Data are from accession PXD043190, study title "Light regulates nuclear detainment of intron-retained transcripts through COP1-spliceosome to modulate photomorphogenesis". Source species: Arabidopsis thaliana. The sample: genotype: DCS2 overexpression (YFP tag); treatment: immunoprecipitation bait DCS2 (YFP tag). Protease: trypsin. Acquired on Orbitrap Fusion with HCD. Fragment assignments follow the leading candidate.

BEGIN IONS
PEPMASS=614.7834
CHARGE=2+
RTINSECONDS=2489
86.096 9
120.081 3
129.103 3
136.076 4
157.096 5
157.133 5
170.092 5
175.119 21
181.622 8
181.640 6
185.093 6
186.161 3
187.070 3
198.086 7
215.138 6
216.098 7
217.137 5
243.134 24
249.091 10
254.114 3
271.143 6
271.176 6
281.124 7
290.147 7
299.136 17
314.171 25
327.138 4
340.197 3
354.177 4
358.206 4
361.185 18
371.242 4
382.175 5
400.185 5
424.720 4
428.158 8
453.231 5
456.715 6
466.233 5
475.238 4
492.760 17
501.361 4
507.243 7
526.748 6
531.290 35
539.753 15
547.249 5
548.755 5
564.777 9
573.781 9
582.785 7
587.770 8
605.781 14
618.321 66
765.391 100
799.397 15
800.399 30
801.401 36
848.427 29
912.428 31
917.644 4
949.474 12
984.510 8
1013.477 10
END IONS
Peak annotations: 175.119 is y1 +R | 290.147 is y2 +D | 361.185 is y3 +A | 531.290 is y5 +GI | 618.321 is y6 +S | 765.391 is y7 +F | 912.428 is y8 +M(ox) | 456.715 is y8 2+ | 1013.477 is y9 +T | 507.243 is y9 2+ | 216.098 is b3 +GGT | 848.427 is y8-CH4SO | 424.720 is y8-CH4SO 2+ | 949.474 is y9-CH4SO | 475.238 is y9-CH4SO 2+ | 548.755 is y10-H2O 2+ | 198.086 is b3-H2O | 299.136 is b4-H2O | 400.185 is b5-CH4SO | 547.249 is b6-CH4SO | 582.785 is precursor-CH4SO 2+ | 605.781 is precursor-H2O 2+ | 249.091 is TM(ox) internal | 86.096 is imm L/I | 120.081 is imm F
Suggested sequence: GGTTM(ox)FSGIADR
Conf.: 99%
Formula: C50H81N15O19S
Error: -2.6 ppm
Cleavages seen: 8 of 11